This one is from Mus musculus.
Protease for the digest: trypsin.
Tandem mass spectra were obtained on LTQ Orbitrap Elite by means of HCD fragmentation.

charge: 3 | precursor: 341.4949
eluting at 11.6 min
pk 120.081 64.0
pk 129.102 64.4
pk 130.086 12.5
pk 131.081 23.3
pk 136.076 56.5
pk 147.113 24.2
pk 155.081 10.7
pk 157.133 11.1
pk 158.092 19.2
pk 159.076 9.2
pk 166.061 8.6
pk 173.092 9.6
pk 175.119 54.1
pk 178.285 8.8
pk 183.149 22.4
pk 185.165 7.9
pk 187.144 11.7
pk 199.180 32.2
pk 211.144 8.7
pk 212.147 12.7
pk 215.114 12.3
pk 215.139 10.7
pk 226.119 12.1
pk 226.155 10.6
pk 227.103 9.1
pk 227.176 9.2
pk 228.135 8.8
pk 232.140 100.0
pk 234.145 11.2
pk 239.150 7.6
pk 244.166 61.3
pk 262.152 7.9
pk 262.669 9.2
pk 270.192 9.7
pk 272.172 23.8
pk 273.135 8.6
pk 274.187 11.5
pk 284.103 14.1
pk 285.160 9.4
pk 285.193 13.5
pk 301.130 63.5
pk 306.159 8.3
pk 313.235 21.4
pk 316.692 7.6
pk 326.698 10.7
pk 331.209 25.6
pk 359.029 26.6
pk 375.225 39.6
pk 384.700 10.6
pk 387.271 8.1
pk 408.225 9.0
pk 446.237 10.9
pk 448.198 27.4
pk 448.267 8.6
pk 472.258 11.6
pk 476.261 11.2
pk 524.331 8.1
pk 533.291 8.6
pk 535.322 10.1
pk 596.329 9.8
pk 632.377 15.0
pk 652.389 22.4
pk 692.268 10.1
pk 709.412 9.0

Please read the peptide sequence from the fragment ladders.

The neutral mass calculated from the precursor m/z 341.4949 and charge 3+ is 1021.463 Da.

y series from the C-terminal end, starting value H2O + H+ (19.018):
y1 175.119: +156.101 = R
y2 232.140: +57.021 = G
y3 331.209: +99.069 = V
y4 446.237: +115.028 = D
How far from the last y ion to MH+? 576.23 = an unresolved gap

b-ion series, N-terminus onward, starting at 1.007 (a proton):
b2 301.130: +300.123 = a gap that may be H + Y, or N + W (this step gives no order)
b3 448.198: +147.068 = F
b5 692.268: +244.070 = a gap that may be D + E, or M(+15.99) + P (this step gives no order)
Gap from the last b ion to MH+ - H2O: 312.19 = perhaps R + R

Given the precursor mass, the b ion at 448.198 and the y ion at 446.237 break bonds that are 129.04 apart: E

Result: [300.123]FEDVGR, incomplete where a mass is shown.

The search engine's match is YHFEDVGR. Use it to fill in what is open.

Gap 300.123 -> YH (300.122)
Peptide mass: 1021.462 Da (calculated).

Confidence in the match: very high
Explained peaks: y2 = 232.140, immonium F = 120.081, b2 = 301.130, immonium Y = 136.076, y1 = 175.119, b3 = 448.198, y3 = 331.209, y1-NH3 = 158.092, y2-NH3 = 215.114, y4 = 446.237, b5 = 692.268, a2 = 273.135